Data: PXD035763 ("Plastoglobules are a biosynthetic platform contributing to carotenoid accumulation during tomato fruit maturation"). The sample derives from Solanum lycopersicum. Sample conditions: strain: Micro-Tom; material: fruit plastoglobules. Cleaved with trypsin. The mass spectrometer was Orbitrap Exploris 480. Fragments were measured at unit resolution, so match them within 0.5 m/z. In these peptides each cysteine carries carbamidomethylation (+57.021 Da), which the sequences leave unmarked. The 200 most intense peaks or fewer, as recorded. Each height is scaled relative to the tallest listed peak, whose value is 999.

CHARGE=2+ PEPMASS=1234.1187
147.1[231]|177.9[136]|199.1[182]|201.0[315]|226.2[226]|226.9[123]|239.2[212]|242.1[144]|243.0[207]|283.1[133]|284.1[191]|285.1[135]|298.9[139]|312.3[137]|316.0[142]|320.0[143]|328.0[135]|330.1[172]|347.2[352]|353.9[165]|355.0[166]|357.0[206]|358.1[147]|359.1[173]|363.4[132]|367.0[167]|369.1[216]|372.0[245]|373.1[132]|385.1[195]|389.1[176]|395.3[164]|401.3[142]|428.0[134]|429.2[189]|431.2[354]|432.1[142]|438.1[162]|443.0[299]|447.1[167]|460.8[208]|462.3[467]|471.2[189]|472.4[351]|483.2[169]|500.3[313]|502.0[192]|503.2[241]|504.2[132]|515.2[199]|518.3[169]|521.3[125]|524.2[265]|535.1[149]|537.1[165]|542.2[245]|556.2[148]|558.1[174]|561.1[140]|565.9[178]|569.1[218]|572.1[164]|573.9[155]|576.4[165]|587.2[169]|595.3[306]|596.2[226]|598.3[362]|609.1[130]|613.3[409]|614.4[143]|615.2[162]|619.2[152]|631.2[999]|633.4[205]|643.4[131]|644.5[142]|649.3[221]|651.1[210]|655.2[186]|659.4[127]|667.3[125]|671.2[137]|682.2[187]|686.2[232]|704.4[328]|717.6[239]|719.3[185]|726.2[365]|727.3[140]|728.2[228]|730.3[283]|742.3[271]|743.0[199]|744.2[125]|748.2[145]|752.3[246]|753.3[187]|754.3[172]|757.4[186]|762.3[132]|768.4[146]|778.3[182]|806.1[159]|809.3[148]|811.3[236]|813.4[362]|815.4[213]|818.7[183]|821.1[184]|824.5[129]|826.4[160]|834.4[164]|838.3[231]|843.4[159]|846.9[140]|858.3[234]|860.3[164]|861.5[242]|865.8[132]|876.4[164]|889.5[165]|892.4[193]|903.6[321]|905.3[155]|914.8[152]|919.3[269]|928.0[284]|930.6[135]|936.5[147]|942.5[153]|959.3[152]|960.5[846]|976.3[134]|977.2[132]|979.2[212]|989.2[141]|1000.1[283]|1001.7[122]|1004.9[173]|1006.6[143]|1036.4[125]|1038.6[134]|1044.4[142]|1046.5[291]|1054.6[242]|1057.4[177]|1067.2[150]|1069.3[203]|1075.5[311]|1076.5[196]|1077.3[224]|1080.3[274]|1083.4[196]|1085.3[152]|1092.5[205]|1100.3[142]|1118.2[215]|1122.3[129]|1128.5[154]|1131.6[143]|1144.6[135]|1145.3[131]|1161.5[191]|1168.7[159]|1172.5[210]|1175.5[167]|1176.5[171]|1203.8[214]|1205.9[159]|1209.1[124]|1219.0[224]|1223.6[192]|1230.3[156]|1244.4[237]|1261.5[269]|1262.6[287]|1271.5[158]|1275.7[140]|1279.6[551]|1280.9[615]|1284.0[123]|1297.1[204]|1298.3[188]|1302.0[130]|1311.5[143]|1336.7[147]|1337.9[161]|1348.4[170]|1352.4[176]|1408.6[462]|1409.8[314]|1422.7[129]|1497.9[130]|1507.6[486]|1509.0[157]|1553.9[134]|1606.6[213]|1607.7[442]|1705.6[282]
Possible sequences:
#1 STIEEAMVVVEGFDAGKEIDLSK, probability 0.99
Chemical formula: C107H175N25O39S | Mass error: +1.2 ppm | Matched intensity: 19% | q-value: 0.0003 | Protein match: Plastid lipid-associated protein/fibrillin conserved domain-containing protein (LOC101264541, A0A3Q7HS54) | Taxon: Solanum lycopersicum
Fragment annotation: y1 at 147.1; b3-18 at 284.1; y3-17 at 330.1; y3 at 347.2; b4 at 431.2; b4 isotope at 432.1; y4 at 462.3; b5-18 at 542.2; b6 at 631.2; y6 at 704.4; b7 at 762.3; y7-17 at 815.4; b8-18 at 843.4; y8 at 889.5; y9-18 or b9-18 at 942.5; y9 or b9 at 960.5; y10 at 1075.5; y10 isotope at 1076.5; y12-17 at 1262.6; y12 at 1279.6; y13 at 1408.6; y13 isotope at 1409.8; y14 or b14 at 1507.6